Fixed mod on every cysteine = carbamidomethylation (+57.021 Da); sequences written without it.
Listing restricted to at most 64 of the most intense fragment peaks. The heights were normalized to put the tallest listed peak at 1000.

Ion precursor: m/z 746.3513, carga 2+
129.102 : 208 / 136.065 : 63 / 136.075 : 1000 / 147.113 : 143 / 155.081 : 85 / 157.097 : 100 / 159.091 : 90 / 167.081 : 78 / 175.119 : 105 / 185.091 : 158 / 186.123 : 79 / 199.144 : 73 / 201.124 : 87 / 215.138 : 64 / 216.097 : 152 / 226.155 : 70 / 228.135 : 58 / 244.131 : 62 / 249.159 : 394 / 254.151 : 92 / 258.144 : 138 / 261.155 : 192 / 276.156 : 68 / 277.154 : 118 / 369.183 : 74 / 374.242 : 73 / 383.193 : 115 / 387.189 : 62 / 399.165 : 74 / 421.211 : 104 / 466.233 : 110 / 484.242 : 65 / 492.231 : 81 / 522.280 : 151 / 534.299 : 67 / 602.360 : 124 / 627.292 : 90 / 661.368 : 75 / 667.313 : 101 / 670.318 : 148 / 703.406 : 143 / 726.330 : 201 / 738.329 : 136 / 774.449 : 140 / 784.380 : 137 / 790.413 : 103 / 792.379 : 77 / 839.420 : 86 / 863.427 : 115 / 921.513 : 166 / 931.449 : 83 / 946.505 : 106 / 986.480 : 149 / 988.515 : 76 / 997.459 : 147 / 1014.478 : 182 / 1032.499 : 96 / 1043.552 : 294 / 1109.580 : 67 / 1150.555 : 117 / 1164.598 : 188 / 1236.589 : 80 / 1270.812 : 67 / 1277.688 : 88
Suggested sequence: SAPSYFISFTDEK
P(correct): 99%
Modifications: none
Error: -3.3 ppm
Matched intensity: 28%
Cleavages seen: 8 of 12
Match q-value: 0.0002
Peak annotations: 129.10: y1-H2O, 136.08: imm. Y, 147.11: y1, 228.14: a3, 258.14: y2-H2O, 276.16: y2, 492.23: y4, 667.31: y11++, 726.33: y6, 839.42: y7, 986.48: y8, 1236.59: y10
Probably mixed in: TNLDQFATGLVGTR, charge 2, m/z 746.89; its peaks: 175.12: y1, 216.10: b2, 602.36: y6, 703.41: y7, 774.45: y8, 921.51: y9, 1164.60: y11, 1277.69: y12

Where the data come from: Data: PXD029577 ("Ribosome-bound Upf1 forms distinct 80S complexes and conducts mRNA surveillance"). Biological source: Saccharomyces cerevisiae. Conditions of this sample: method: Orbitrap Fusion Lumos, C-terminal FLAG tag dataset. Enzyme used for proteolysis: trypsin.